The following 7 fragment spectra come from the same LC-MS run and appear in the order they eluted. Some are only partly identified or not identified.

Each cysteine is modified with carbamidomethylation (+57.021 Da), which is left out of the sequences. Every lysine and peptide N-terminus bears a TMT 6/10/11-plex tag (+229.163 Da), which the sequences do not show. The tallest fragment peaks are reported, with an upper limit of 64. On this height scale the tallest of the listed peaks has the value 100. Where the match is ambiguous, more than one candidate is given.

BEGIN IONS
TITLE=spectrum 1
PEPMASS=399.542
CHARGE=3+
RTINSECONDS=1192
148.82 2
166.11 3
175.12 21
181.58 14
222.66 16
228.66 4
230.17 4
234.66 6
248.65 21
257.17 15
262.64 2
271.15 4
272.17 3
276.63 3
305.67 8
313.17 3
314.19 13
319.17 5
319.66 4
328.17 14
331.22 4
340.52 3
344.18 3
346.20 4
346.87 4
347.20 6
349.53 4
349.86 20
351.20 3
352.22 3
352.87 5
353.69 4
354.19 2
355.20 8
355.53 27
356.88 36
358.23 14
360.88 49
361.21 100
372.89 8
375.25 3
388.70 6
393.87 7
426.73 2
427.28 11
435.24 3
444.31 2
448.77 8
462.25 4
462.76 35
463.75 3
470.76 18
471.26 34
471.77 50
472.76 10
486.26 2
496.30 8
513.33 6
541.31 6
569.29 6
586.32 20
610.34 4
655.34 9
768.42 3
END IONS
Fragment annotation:
175.12 y1
331.22 y2
166.11 y2^2+
444.31 y3
222.66 y3^2+
358.23 b1
586.32 b3
314.19 y2-NH3
427.28 y3-NH3
513.33 y4-H3PO4
257.17 y4-H3PO4^2+
569.29 b3-NH3
655.34 b4-H3PO4
768.42 b5-H3PO4
462.76 b6-H3PO4^2+
393.87 prec-NH3^3+
230.17 cleaved tag
Best match: QNNS[Phospho]IRR
Confidence: highly likely
Share of listed intensity explained: 26%
Taxon: Plasmodium falciparum

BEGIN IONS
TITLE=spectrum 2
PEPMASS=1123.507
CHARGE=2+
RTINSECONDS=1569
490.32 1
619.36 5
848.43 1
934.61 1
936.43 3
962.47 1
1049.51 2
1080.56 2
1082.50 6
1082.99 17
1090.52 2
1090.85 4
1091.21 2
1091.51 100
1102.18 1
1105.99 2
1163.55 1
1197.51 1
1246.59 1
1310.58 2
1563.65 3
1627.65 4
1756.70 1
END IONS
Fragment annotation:
490.32 y2
619.36 y3
848.43 y5
962.47 y6
1049.51 y7
1163.55 y8
1310.58 y9
936.43 b7
1197.51 b9
1627.65 b13
1756.70 b14
1246.59 y9-CH4SO
1563.65 b13-CH4SO
1091.51 prec-CH4SO^2+
Best match: GMSSSQEM[Oxidation]NSNNDENK
Confidence: highly likely
Share of listed intensity explained: 78%
Taxon: Plasmodium falciparum

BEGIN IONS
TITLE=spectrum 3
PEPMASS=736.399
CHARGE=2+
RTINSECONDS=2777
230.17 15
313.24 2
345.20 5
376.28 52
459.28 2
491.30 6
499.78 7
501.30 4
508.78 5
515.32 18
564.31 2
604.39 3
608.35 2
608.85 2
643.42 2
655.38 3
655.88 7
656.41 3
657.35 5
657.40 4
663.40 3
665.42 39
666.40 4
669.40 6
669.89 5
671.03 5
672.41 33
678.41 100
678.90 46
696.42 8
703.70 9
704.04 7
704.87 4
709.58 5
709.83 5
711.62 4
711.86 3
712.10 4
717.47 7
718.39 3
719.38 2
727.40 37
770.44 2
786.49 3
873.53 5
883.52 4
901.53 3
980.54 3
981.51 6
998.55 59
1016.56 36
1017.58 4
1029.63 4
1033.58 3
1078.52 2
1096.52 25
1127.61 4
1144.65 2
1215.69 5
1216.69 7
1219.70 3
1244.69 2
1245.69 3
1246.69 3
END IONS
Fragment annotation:
376.28 y1
491.30 y2
604.39 y3
717.47 y4
1127.61 y7
564.31 y7^2+
345.20 b1
501.30 b2
1096.52 b7
786.49 y5-H3PO4
873.53 y6-H3PO4
1029.63 y7-H3PO4
515.32 y7-H3PO4^2+
657.35 b4-H3PO4
770.44 b5-H3PO4
883.52 b6-H3PO4
998.55 b7-H3PO4
1078.52 b7-H2O
499.78 b7-H3PO4^2+
727.40 prec-H2O^2+
230.17 cleaved tag
Best match: DRSS[Phospho]LIDK
Confidence: about even
Also possible: DRS[Phospho]SLIDK (about even)
The fragments leave the site open.
Taxon: Plasmodium falciparum

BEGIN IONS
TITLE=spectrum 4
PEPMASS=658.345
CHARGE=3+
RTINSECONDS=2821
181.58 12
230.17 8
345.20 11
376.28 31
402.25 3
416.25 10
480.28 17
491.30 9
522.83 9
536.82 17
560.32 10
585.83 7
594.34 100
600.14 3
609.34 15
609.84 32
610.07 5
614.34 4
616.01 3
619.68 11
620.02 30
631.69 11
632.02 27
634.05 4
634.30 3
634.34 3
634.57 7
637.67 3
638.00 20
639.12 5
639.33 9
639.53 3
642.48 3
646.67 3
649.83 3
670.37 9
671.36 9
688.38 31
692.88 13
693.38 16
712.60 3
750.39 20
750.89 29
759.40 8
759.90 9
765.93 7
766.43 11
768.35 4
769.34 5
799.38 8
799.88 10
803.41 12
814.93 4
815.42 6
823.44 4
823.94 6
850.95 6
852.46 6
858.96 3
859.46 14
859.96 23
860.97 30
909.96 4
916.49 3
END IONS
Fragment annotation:
376.28 y1
491.30 y2
345.20 b1
416.25 b3^2+
480.28 b4^2+
536.82 b5^2+
594.34 b6^2+
799.38 b9^2+
560.32 y3-H3PO4
688.38 y4-H3PO4
768.35 y4-H2O
769.34 y4-NH3
803.41 y5-H3PO4
916.49 y6-H3PO4
765.93 y9-H3PO4^2+
692.88 b8-H3PO4^2+
750.39 b9-H3PO4^2+
230.17 cleaved tag
693.38 b8-H3PO4^2+ isotope
750.89 b9-H3PO4^2+ isotope
766.43 y9-H3PO4^2+ isotope
799.88 b9^2+ isotope
Best match: DKEQIDQS[Phospho]DK
Confidence: almost certain
Share of listed intensity explained: 50%
Taxon: Plasmodium falciparum

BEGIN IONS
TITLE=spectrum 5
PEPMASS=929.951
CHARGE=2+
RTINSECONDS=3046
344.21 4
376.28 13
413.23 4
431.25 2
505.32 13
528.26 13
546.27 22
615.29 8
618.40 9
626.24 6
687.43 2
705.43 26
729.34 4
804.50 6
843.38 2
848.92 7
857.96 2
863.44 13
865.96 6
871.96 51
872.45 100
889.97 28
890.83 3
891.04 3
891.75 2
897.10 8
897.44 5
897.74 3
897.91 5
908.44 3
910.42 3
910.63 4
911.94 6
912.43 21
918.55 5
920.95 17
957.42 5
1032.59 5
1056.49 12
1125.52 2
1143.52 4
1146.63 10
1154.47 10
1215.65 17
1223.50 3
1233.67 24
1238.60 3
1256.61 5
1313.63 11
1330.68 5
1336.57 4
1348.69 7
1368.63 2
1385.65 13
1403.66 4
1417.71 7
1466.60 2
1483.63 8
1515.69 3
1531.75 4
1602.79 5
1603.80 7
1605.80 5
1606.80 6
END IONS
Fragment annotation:
376.28 y1
505.32 y2
618.40 y3
705.43 y4
804.50 y5
918.55 y6
1032.59 y7
1146.63 y8
1313.63 y9
1515.69 y11
344.21 b1
431.25 b2
546.27 b3
1154.47 b8
1483.63 b11
687.43 y4-H2O
1215.65 y9-H3PO4
1330.68 y10-H3PO4
1417.71 y11-H3PO4
413.23 b2-H2O
528.26 b3-H2O
615.29 b4-H3PO4
729.34 b5-H3PO4
843.38 b6-H3PO4
957.42 b7-H3PO4
1056.49 b8-H3PO4
1143.52 b9-H3PO4
1223.50 b9-H2O
1256.61 b10-H3PO4
1336.57 b10-H2O
1385.65 b11-H3PO4
1466.60 b11-NH3
920.95 prec-H2O^2+
Best match: NSDS[Phospho]NNNVSIEK
Confidence: highly likely
Also possible: NS[Phospho]DSNNNVSIEK (less likely)
The fragments leave the site open.
Share of listed intensity explained: 44%
Taxon: Plasmodium falciparum

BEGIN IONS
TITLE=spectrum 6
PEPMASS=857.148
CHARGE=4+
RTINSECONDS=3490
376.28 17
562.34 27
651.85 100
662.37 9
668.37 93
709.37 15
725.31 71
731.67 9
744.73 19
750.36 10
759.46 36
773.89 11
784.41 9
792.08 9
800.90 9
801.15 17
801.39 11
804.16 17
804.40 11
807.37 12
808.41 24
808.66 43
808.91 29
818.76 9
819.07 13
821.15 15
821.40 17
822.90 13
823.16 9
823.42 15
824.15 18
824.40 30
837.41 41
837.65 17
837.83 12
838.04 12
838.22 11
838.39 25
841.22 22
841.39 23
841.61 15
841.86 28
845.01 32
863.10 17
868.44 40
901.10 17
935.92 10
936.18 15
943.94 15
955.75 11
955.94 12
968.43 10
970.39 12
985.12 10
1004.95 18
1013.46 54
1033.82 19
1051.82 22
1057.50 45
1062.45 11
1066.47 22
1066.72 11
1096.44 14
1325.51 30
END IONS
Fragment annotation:
376.28 y1
562.34 y3
651.85 y9^2+
709.37 y10^2+
773.89 y11^2+
823.42 y12^2+
668.37 y13^3+
744.73 y15^3+
901.10 y19^3+
725.31 b4
1062.45 b14^2+
1096.44 b8-H3PO4
1325.51 b10-H3PO4
955.94 b13-H3PO4^2+
1013.46 b14-H3PO4^2+
Best match: GCYDMNGS[Phospho]NDKVEDNVRQNEGEK
Confidence: highly likely
Share of listed intensity explained: 36%
Taxon: Plasmodium falciparum

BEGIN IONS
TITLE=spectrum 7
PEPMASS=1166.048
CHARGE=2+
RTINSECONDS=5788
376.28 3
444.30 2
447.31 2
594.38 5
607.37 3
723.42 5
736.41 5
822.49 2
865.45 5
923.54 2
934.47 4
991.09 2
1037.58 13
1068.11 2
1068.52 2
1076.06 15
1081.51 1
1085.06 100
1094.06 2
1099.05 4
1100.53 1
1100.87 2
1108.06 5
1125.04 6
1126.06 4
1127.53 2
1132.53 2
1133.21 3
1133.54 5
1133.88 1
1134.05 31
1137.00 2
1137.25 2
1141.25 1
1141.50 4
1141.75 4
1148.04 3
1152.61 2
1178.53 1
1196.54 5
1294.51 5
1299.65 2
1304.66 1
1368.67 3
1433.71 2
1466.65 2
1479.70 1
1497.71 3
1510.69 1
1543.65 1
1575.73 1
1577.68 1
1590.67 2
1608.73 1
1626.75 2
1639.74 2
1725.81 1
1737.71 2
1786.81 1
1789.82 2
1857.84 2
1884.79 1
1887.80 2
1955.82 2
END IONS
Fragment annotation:
376.28 y1
447.31 y2
594.38 y3
723.42 y4
822.49 y5
923.54 y6
1037.58 y7
1152.61 y8
1299.65 y9
1466.65 y10
1887.80 y13
444.30 b2
607.37 b3
736.41 b4
865.45 b5
1294.51 b8
1737.71 b12
1884.79 b13
1955.82 b14
1368.67 y10-H3PO4
1497.71 y11-H3PO4
1577.68 y11-H2O
1626.75 y12-H3PO4
1789.82 y13-H3PO4
934.47 b6-H3PO4
1081.51 b7-H3PO4
1196.54 b8-H3PO4
1510.69 b11-H3PO4
1590.67 b11-H2O
1639.74 b12-H3PO4
1786.81 b13-H3PO4
1857.84 b14-H3PO4
1134.05 prec-CH4SO^2+
Best match: TIYEES[Phospho]M[Oxidation]DNTVEFAK
Confidence: almost certain
Share of listed intensity explained: 40%
Taxon: Plasmodium falciparum

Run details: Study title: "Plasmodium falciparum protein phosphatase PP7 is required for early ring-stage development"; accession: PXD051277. Species: Plasmodium falciparum 3D7. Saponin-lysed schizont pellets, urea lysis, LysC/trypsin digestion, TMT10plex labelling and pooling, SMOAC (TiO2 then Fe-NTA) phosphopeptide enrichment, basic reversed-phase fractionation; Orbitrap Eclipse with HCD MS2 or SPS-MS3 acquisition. Experimental condition: strain: 3D7 DiCre PP7-HA:loxP; material: schizonts (saponin-lysed parasite pellet); medium: RPMI 1640 with Albumax II in human erythrocytes; extract: SMOAC phosphopeptide enrichment, basic reversed-phase fractionation; tmt channels: vehicle (DMSO) vs rapamycin-induced PP7 disruption, 5 each; fraction: fraction 4. Enzyme used for proteolysis: trypsin. Data were collected with CID fragmentation on Orbitrap Eclipse.